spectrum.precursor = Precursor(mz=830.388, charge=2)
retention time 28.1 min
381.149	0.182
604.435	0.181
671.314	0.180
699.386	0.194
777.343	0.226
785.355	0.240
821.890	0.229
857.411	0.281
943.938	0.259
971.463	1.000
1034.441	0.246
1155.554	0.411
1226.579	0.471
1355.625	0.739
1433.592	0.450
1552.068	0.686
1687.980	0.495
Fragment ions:
b(15)-NH3++	777.343
y(8)-H2O+	785.355
b(8)+	857.411
b(9)+	971.463
b(11)+	1155.554
b(12)+	1226.579
b(13)+	1355.625
Best hit: SVGTFVHENPSAENTA (confidence 90%)
PTMs: none
Explained intensity: 52%
Precursor neutral mass: 1658.761 Da
Order not shown by the fragments: S1-E8, P10-S11, N14-A16

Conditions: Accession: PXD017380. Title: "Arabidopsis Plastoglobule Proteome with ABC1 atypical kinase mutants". Organism of origin: Arabidopsis thaliana. Peptides were produced with trypsin as the protease. The spectra were recorded on Q Exactive.